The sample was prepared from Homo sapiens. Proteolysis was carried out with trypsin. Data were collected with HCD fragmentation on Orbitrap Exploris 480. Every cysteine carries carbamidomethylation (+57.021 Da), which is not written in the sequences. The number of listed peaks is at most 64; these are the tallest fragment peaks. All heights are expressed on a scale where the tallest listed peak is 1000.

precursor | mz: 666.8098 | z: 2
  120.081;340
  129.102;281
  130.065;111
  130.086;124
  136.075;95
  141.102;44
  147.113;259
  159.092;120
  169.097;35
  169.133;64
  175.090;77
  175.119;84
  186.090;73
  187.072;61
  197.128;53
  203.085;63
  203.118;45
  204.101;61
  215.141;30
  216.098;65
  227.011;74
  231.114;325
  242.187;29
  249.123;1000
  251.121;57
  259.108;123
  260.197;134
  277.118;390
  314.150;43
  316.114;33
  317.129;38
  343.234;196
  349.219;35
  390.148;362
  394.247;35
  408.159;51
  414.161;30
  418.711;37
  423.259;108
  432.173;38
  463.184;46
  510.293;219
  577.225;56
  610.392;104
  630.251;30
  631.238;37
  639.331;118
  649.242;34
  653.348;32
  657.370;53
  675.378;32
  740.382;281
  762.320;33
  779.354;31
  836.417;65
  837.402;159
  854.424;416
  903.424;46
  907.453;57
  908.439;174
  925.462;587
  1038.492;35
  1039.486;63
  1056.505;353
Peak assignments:
120.081: imm(F)
129.102: y1-H2O
130.086: y1-NH3
136.075: imm(Y)
147.113: y1
175.090: int MA-CO
203.085: int MA
216.098: int NT
242.187: y2-H2O
249.123: a2
259.108: b2-H2O
260.197: y2
277.118: b2
317.129: int MAN
390.148: b3-H2O
408.159: b3
418.711: y7-H2O++
423.259: y3
432.173: int NTES
510.293: y4
639.331: y5
740.382: y6
836.417: y7-H2O
837.402: y7-NH3
854.424: y7
907.453: y8-H2O
908.439: y8-NH3
925.462: y8
1038.492: y9-H2O
1039.486: y9-NH3
1056.505: y9
Top hit: EFMANTESYLK
Probability: 0.99
Lower-ranked matches: -
Modified residues: none
Backbone bonds with an ion: 9 of 10
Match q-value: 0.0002
From protein: DNA replication complex GINS protein SLD5 (GINS4, Q9BRT9)
Residues: 132-142
Species: Homo sapiens
Measured neutral mass: 1331.605 Da